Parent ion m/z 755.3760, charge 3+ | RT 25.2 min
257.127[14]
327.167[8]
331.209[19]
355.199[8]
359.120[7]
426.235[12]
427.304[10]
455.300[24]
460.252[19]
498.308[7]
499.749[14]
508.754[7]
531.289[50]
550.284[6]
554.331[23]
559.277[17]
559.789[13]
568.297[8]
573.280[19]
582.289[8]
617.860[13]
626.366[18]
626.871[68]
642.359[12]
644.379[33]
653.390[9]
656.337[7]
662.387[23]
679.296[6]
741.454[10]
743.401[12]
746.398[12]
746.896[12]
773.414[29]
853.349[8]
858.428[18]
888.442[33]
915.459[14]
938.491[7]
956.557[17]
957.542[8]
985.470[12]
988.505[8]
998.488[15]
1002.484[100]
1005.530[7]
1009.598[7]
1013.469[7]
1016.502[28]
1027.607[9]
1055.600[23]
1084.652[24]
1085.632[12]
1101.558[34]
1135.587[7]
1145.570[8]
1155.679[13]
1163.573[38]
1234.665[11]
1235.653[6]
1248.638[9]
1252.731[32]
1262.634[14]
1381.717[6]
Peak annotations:
* 331.209 = y3
* 359.120 = NDE internal
* 460.252 = y4
* 498.308 = b4
* 499.749 = b10-H2O++
* 508.754 = b10++
* 531.289 = y5
* 573.280 = b11-H2O++
* 582.289 = b11++
* 626.366 = y6-H2O
* 642.359 = b6
* 644.379 = y6
* 743.401 = b7
* 773.414 = y7
* 858.428 = b8
* 888.442 = y8
* 915.459 = b9
* 985.470 = y9-NH3
* 988.505 = a10
* 998.488 = b10-H2O
* 1002.484 = y9
* 1016.502 = b10
* 1101.558 = y10
* 1145.570 = b11-H2O
* 1163.573 = b11
* 1248.638 = y11
* 1262.634 = b12
First choice: IRDLGSTN(+0.98)GTFVNDELAEGVR
Probability: 98%
Could also be: none close
Modified residues: deamidation on N8
Elemental formula: C95H154N28O36
Calculated mass: 2263.1081 Da
Share of listed intensity explained: 53%
Cleavages seen: 14 of 20
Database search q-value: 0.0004
Protein: diguanylate cyclase (MXAN_4029, Q1D565)
Protein positions: 76-96
Protein's organism: Myxococcus xanthus
Neutral mass: 2263.106 Da

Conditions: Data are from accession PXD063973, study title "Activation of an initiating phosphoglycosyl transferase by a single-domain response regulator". Sample from Myxococcus xanthus DK 1622. The sample: strain: DK1622 background; material: cells. Proteins were digested with trypsin. Acquisition details: instrument Orbitrap Exploris 480, fragmentation HCD.